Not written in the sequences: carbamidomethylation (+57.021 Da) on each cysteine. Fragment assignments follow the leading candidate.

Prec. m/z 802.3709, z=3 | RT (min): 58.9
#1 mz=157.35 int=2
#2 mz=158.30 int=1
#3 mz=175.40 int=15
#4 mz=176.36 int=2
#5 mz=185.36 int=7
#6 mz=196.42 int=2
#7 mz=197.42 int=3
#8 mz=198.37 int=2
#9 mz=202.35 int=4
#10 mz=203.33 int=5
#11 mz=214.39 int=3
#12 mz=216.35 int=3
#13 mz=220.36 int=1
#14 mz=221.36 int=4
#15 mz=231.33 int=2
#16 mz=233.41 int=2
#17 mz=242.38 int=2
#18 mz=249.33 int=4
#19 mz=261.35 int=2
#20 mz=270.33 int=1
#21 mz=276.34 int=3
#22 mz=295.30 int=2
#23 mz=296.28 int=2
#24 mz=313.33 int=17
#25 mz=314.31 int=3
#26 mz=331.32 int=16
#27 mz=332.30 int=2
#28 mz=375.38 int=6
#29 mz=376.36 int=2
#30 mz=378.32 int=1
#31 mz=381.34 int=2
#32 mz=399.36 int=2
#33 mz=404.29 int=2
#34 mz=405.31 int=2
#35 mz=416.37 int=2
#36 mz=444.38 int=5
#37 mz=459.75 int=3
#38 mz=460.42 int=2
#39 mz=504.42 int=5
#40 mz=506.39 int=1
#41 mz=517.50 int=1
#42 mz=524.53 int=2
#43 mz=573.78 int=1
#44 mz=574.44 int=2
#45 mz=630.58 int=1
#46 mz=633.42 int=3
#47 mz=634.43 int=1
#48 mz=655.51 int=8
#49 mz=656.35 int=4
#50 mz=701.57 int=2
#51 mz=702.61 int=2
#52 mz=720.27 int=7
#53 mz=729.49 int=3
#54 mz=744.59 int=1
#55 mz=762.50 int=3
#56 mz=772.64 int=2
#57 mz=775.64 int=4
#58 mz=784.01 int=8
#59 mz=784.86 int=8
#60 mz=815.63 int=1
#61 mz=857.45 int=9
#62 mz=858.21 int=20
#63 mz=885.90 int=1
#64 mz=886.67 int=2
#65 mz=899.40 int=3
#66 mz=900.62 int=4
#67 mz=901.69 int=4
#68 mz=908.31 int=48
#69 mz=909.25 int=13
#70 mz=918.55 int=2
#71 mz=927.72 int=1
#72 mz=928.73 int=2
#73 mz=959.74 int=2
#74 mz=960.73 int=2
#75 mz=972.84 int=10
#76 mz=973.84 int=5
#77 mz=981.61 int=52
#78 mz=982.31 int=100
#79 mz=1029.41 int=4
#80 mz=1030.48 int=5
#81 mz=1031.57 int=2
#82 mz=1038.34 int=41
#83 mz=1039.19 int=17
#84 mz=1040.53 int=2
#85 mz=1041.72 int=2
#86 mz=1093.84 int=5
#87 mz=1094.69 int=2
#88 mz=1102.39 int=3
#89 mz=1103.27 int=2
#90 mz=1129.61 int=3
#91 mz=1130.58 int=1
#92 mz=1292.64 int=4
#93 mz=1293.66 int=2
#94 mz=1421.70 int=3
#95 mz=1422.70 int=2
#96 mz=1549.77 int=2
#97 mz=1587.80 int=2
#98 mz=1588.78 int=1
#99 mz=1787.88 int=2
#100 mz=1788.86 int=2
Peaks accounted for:
| m/z | ion |
|---|---|
| 175.40 | y1 |
| 375.38 | y3 |
| 504.42 | y4 |
| 633.42 | y5 |
| 762.50 | y6 |
| 918.55 | y7 |
| 524.53 | y8(2+) |
| 655.51 | y10(2+) |
| 720.27 | y11(2+) |
| 784.01 | y12(2+) |
| 857.45 | y13(2+) |
| 908.31 | y14(2+) |
| 981.61 | y15(2+) |
| 1038.34 | y16(2+) |
| 1102.39 | y17(2+) |
| 203.33 | b2 |
| 331.32 | b3 |
| 444.38 | b4 |
| 157.35 | y1-H2O |
| 900.62 | y7-H2O |
| 972.84 | y15-H2O(2+) |
| 313.33 | b3-H2O |
| 416.37 | a4 |
| 376.36 | y3 13C |
| 634.43 | y5 13C |
Candidates:
1. DSQIFTFQEYVEREEEAER: 99%
Molecular formula: C104H153N27O39 | Calculated monoisotopic mass: 2404.0819 Da | Error: +3.7 ppm | Organism: Trypanosoma brucei | Neutral mass: 2404.091 Da | Order not shown by the fragments: D1-S2, Y10-V11, A17-E18

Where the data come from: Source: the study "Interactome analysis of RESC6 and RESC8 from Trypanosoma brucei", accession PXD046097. Sampled organism(s): Trypanosoma brucei. Conditions of this sample: strain: procyclic form 29-13; material: mitochondrial extract; extract: streptavidin pulldown of biotinylated proteins; genotype: RESC8-TurboID, RESC14 RNAi. Digestion was done with trypsin. Spectra were acquired by HCD fragmentation; the instrument was Orbitrap Fusion Lumos. Fragment tolerance: 0.5 m/z.